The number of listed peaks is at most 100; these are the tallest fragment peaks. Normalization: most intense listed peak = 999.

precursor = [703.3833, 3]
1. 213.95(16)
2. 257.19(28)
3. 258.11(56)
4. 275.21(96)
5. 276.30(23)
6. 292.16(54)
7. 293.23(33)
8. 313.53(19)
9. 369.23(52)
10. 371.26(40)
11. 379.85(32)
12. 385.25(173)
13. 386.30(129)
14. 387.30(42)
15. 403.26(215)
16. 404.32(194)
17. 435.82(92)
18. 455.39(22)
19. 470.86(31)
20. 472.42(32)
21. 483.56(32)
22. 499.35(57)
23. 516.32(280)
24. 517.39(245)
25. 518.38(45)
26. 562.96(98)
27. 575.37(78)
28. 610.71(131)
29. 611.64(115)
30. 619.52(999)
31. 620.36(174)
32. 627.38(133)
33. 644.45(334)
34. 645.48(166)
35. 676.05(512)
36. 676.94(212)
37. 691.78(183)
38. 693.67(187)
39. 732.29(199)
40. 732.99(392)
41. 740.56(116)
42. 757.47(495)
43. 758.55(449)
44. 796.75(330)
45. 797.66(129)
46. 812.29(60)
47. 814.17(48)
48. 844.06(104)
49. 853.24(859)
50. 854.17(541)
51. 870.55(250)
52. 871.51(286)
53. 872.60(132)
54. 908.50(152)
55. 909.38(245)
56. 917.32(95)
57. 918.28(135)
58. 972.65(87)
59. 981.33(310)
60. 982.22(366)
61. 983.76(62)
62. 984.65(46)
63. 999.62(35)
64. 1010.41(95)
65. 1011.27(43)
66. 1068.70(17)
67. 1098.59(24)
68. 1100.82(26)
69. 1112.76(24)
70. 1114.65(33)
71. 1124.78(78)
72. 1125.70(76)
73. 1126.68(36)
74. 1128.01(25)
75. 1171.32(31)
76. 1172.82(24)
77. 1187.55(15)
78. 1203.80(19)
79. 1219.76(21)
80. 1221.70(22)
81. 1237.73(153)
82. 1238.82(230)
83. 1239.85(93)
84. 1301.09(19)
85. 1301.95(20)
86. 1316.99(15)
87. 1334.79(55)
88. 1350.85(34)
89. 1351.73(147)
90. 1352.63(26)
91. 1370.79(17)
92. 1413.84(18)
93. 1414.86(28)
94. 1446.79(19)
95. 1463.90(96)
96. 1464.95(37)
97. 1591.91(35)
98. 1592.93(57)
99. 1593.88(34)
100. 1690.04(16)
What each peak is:
* 275.21 = y2
* 403.26 = y3
* 516.32 = y4
* 644.45 = y5
* 757.47 = y6
* 870.55 = y7
* 435.82 = y7++
* 983.76 = y8
* 909.38 = y16++
* 292.16 = b2
* 619.52 = b11++
* 1351.73 = b12
* 676.05 = b12++
* 732.99 = b13++
* 1592.93 = b14
* 796.75 = b14++
* 853.24 = b15++
* 917.32 = b16++
* 981.33 = b17++
* 257.19 = y2-H2O
* 385.25 = y3-H2O
* 499.35 = y4-NH3
* 627.38 = y5-NH3
* 575.37 = b5-H2O
* 1446.79 = b13-H2O
* 908.50 = b16-H2O++
* 972.65 = b17-H2O++
* 645.48 = y5 iso1
* 984.65 = y8 iso1
* 1352.63 = b12 iso1
* 1593.88 = b14 iso1
Call: YQSTLQ[+0.9840]FAANLLLQIQQK (probable) or YQ[+0.9840]STLQFAANLLLQIQQK (outside chance) or YQSTLQFAAN[+0.9840]LLLQIQQK (outside chance)
The peaks do not settle the modification site.
Precursor error: -1.6 ppm; Bond coverage: 9 of 17; Neutral mass: 2107.128 Da

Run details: Species of origin: Arabidopsis thaliana. Digest: trypsin. Mass spectrometer: LTQ Orbitrap Velos. Fragment masses are of low resolution, good to about 0.5 m/z.